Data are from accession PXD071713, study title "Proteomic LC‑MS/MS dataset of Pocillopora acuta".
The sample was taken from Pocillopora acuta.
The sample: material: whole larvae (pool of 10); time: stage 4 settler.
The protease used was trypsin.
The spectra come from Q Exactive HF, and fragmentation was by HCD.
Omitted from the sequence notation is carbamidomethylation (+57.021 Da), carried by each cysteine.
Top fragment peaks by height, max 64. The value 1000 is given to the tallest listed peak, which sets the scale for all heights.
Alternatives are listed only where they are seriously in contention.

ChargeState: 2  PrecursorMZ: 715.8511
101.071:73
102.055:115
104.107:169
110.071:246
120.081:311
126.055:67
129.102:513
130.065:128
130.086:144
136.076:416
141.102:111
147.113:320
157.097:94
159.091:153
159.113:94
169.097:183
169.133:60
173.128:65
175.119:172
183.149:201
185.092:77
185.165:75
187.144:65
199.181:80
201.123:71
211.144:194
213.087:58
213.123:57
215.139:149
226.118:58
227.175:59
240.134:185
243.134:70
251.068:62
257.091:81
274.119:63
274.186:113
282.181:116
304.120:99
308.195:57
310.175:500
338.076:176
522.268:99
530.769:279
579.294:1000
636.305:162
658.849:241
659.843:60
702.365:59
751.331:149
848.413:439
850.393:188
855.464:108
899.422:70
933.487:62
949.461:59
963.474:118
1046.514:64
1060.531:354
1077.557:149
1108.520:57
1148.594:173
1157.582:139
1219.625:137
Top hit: WSPPLVDNPDYK
How sure: very high, 99%
Not ruled out: none
Modifications: none
Elemental formula: C67H95N15O20
Theoretical neutral mass: 1429.6878 Da
Mass error: -0.1 ppm
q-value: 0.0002
Observed mass: 1429.688 Da
Order not shown by the fragments: W1-S2, N8-D10
Fragment matches:
101.071:73 = ?
102.055:115 = ?
104.107:169 = ?
110.071:246 = ?
120.081:311 = ?
126.055:67 = ?
129.102:513 = y1-H2O
130.065:128 = ?
130.086:144 = y1-NH3
136.076:416 = immonium Y
141.102:111 = ?
147.113:320 = y1
157.097:94 = ?
159.091:153 = immonium W
159.113:94 = ?
169.097:183 = ?
169.133:60 = ?
173.128:65 = ?
175.119:172 = ?
183.149:201 = ?
185.092:77 = ?
185.165:75 = ?
187.144:65 = ?
199.181:80 = ?
201.123:71 = ?
211.144:194 = ?
213.087:58 = ?
213.123:57 = ?
215.139:149 = ?
226.118:58 = ?
227.175:59 = ?
240.134:185 = ?
243.134:70 = ?
251.068:62 = ?
257.091:81 = ?
274.119:63 = b2
274.186:113 = ?
282.181:116 = ?
304.120:99 = ?
308.195:57 = internal-PPL
310.175:500 = y2
338.076:176 = ?
522.268:99 = ?
530.769:279 = y9(2+)
579.294:1000 = y10(2+)
636.305:162 = y5
658.849:241 = ?
659.843:60 = ?
702.365:59 = ?
751.331:149 = y6
848.413:439 = ?
850.393:188 = y7
855.464:108 = ?
899.422:70 = ?
933.487:62 = ?
949.461:59 = ?
963.474:118 = y8
1046.514:64 = ?
1060.531:354 = y9
1077.557:149 = ?
1108.520:57 = ?
1148.594:173 = ?
1157.582:139 = y10
1219.625:137 = ?